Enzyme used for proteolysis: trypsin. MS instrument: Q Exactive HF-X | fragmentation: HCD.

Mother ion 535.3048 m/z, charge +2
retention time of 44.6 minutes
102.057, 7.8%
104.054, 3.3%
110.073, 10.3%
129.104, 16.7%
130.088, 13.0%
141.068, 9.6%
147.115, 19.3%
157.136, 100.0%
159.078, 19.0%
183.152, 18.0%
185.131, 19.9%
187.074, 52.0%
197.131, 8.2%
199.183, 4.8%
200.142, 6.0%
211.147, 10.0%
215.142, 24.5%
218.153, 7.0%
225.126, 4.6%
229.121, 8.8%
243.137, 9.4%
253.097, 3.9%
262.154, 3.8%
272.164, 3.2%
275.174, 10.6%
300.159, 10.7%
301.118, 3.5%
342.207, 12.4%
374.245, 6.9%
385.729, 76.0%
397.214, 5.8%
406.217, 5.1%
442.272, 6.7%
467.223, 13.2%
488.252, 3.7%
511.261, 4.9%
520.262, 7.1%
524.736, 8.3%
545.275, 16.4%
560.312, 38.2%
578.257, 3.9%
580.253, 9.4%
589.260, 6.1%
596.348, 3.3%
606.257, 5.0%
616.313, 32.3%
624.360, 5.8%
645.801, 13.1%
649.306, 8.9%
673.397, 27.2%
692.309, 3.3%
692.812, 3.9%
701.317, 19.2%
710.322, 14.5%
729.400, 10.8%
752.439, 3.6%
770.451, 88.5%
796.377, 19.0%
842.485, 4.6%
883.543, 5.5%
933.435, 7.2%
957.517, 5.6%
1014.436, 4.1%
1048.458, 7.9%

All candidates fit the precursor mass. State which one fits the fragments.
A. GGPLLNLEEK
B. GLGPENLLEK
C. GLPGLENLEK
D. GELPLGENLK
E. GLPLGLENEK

The answer is D.

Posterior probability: 0.99
Peaks accounted for:
770.451 → y7
385.729 → y7^2
187.074 → b2
560.312 → y5
673.397 → y6
147.115 → y1
159.078 → a2
129.104 → y1-H2O
130.088 → y1-NH3
300.159 → b3
102.057 → immonium E
374.245 → y3
442.272 → y8^2
397.214 → b4
883.543 → y8
511.261 → internal PLGEN
752.439 → y7-H2O
301.118 → internal GEN
272.164 → a3
Probably co-isolated: AIELEDHFENMGAK, 3+, precursor 535.26. Ions: b2 185.131, y2 218.153, y3 275.174, y4 406.217, y5 520.262, y6 649.306, y7 796.377, y8 933.435, y9 1048.458